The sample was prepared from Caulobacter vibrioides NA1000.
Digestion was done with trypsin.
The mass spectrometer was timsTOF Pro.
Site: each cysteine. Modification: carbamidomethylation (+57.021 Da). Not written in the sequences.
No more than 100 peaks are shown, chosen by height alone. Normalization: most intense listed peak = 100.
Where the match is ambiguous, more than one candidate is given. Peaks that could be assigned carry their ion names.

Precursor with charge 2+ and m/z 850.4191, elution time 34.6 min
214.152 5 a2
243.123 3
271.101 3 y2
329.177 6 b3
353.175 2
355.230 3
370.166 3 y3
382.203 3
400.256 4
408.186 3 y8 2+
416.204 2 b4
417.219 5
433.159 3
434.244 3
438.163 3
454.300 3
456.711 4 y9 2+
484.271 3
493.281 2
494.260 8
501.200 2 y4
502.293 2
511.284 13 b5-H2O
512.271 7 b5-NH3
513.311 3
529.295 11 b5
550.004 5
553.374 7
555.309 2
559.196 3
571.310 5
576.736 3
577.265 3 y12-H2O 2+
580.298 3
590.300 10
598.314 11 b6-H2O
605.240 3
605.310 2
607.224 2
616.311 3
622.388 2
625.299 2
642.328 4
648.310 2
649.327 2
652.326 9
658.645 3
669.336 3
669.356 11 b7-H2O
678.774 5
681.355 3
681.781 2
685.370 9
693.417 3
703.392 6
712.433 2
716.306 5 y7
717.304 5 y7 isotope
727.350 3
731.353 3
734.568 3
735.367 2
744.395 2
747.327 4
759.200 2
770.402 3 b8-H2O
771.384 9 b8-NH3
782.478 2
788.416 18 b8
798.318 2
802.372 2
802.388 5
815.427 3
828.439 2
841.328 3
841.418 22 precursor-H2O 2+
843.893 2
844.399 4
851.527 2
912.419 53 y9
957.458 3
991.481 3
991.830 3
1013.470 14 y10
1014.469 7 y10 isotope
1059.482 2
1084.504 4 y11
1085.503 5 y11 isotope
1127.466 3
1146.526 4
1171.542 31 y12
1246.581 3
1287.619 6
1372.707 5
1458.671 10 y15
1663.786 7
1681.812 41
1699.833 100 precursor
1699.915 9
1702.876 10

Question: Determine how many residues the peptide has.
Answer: A total of 17 residues.

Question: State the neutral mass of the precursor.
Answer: From (m/z − 1.00728) × 2 we get 1698.824 Da.

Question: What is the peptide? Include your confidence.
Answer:
1) QLSSLSATPVGASMVHD - firm, 99%

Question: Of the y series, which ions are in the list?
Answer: y2, y3, y4, y7, y8, y9, y10, y11, y12 and y15.

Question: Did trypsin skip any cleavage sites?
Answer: None present.

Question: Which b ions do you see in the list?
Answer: b3, b4, b5 and b8.

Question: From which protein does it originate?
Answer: Uncharacterized protein (CCNA_03941, A0A0H3IZC6), residues 55 to 71.